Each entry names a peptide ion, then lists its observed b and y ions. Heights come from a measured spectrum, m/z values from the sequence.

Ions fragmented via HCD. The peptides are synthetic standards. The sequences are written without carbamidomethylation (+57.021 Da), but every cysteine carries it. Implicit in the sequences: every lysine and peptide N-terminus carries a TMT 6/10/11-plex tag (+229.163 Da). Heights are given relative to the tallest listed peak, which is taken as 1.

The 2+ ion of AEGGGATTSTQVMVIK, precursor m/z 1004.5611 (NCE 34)
301.2073 <0.24> (b1)
376.2757 <1.00> (y1)
430.2499 <0.36> (b2)
487.2714 <0.12> (b3)
489.3598 <0.58> (y2)
544.2928 <0.11> (b4)
588.4282 <0.33> (y3)
601.3143 <0.13> (b5)
672.3514 <0.28> (b6)
719.4687 <0.40> (y4)
773.3991 <0.23> (b7)
818.5371 <0.17> (y5)
874.4468 <0.23> (b8)
946.5957 <0.10> (y6)
961.4788 <0.12> (b9)
1047.6433 <0.07> (y7)
1062.5265 <0.11> (b10)
1134.6754 <0.15> (y8)
1190.5851 <0.24> (b11)
1235.7230 <0.11> (y9)
1289.6534 <0.31> (b12)
1336.7708 <0.14> (y10)
1420.6940 <0.31> (b13)
1519.7623 <0.21> (b14)
1521.8508 <0.05> (y13)
1578.8723 <0.12> (y14)
1632.8464 <0.13> (b15)
1707.9148 <0.06> (y15)

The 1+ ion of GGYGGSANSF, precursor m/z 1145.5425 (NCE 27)
287.1917 <0.12> (b1)
367.1612 <0.01> (y3)
507.2765 <0.28> (b3)
564.2979 <0.27> (b4)
621.3194 <0.25> (b5)
639.2733 <0.01> (y7)
708.3514 <0.50> (b6)
779.3885 <0.66> (b7)
859.3581 <0.12> (y9)
893.4315 <1.00> (b8)
980.4635 <0.73> (b9)

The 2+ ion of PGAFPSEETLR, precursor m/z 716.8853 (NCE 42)
175.1190 <1.00> (y1)
288.2030 <0.23> (y2)
327.2230 <0.02> (b1)
384.2444 <0.36> (b2)
389.2507 <0.27> (y3)
455.2816 <0.65> (b3)
518.2933 <0.18> (y4)
602.3500 <0.53> (b4)
647.3359 <0.02> (y5)
734.3679 <0.02> (y6)
786.4348 <0.05> (b6)
831.4207 <0.12> (y7)
915.4774 <0.07> (b7)
978.4891 <0.04> (y8)
1044.5199 <0.04> (b8)
1049.5262 <0.02> (y9)
1106.5476 <0.05> (y10)

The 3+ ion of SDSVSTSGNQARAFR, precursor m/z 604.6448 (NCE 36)
175.1190 <1.00> (y1)
310.6850 <0.05> (y5++)
317.2022 <0.05> (b1)
322.1874 <0.11> (y2)
374.7143 <0.05> (y6++)
393.2245 <0.26> (y3)
432.2292 <0.47> (b2)
460.2465 <0.11> (y8++)
503.7625 <0.05> (y9++)
519.2612 <0.63> (b3)
554.2863 <0.11> (y10++)
597.8024 <0.11> (y11++)
618.3297 <0.63> (b4)
647.3365 <0.16> (y12++)
690.8525 <0.89> (y13++)
705.3616 <0.37> (b5)
710.3549 <0.21> (b12++)
745.8735 <0.11> (b13++)
748.3660 <0.21> (y14++)
806.4093 <0.32> (b6)
819.4077 <0.58> (b14++)
893.4413 <0.11> (b7)
950.4628 <0.11> (b8)
1064.5057 <0.11> (b9)
1194.5974 <0.05> (y11)

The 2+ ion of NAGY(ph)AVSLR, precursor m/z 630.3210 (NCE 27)
175.1190 <1.00> (y1)
288.2030 <0.26> (y2)
344.2131 <0.34> (b1)
375.2350 <0.31> (y3)
415.2502 <0.25> (b2)
715.3014 <0.08> (b4)
786.3385 <0.17> (b5)
845.3917 <0.25> (y7)
885.4069 <0.28> (b6)
916.4288 <0.27> (y8)
972.4389 <0.18> (b7)
1085.5229 <0.31> (b8)

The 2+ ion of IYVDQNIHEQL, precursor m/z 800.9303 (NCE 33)
132.1019 <0.02> (y1)
260.1605 <0.04> (y2)
343.2543 <0.21> (b1)
389.2031 <0.02> (y3)
506.3176 <0.11> (b2)
526.2620 <0.39> (y4)
605.3860 <0.15> (b3)
606.8323 <0.66> (b8++)
671.3536 <1.00> (b9++)
720.4130 <0.36> (b4)
735.3829 <0.50> (b10++)
753.3890 <0.03> (y6)
848.4716 <0.21> (b5)
881.4476 <0.05> (y7)
962.5145 <0.79> (b6)
1075.5985 <0.70> (b7)
1212.6575 <0.06> (b8)

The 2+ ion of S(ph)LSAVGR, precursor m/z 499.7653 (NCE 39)
175.1190 <1.00> (y1)
232.1404 <0.27> (y2)
331.2088 <0.16> (y3)
397.1686 <0.26> (b1)
402.2459 <0.21> (y4)
489.2780 <0.40> (y5)
602.3621 <0.49> (y6)
668.3218 <0.18> (b4)
767.3902 <0.08> (b5)

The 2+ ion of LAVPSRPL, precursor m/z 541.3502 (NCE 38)
229.1547 <0.75> (y2)
343.2543 <0.39> (b1)
385.2558 <0.02> (y3)
414.2914 <0.60> (b2)
427.2765 <0.89> (b6++)
472.2878 <0.02> (y4)
475.8029 <0.07> (b7++)
513.3598 <1.00> (b3)
569.3406 <0.28> (y5)
610.4125 <0.01> (b4)
668.4090 <0.10> (y6)
697.4446 <0.09> (b5)
739.4461 <0.28> (y7)
853.5457 <0.05> (b6)

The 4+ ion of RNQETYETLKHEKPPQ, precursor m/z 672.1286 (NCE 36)
147.0764 <0.15> (y1)
193.6393 <0.03> (b1++)
244.1292 <0.34> (y2)
250.6608 <0.06> (b2++)
314.6901 <0.02> (b3++)
341.1819 <1.00> (y3)
379.2113 <0.17> (b4++)
386.2713 <0.02> (b1)
429.7352 <0.09> (b5++)
482.7743 <0.06> (y6++)
511.2668 <0.07> (b6++)
512.6485 <0.03> (y9+++)
574.6577 <0.25> (b10+++)
575.7881 <0.17> (b7++)
620.3441 <0.15> (b11+++)
626.3120 <0.14> (b8++)
663.3582 <0.31> (b12+++)
682.8540 <0.06> (b9++)
698.4398 <0.25> (y4)
717.9453 <0.05> (y8++)
757.4154 <0.05> (b4)
768.4691 <0.13> (y9++)
782.4442 <0.30> (b13+++)
827.4824 <0.11> (y5)
832.9904 <0.05> (y10++)
861.4830 <0.14> (b10++)
914.5221 <0.06> (y11++)
930.0125 <0.12> (b11++)
964.5413 <0.12> (y6)
965.0460 <0.06> (y12++)
994.5337 <0.09> (b12++)
1150.5690 <0.04> (b7)

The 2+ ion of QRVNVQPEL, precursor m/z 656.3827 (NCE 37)
132.1019 <0.02> (y1)
261.1445 <0.08> (y2)
358.1973 <0.61> (y3)
364.2242 <0.14> (b4++)
413.7585 <0.13> (b5++)
477.7878 <1.00> (b6++)
486.2558 <0.02> (y4)
514.3299 <0.04> (b2)
526.3141 <0.15> (b7++)
590.8354 <0.41> (b8++)
613.3983 <0.01> (b3)
727.4412 <0.07> (b4)
826.5096 <0.14> (b5)
954.5682 <0.41> (b6)

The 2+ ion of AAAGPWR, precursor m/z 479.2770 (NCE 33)
175.1190 <1.00> (y1)
301.2073 <0.14> (b1)
372.2444 <0.11> (b2)
443.2816 <0.17> (b3)
500.3030 <0.83> (b4)
515.2725 <0.06> (y4)
586.3096 <0.08> (y5)
597.3558 <0.04> (b5)
657.3467 <0.14> (y6)
783.4351 <0.22> (b6)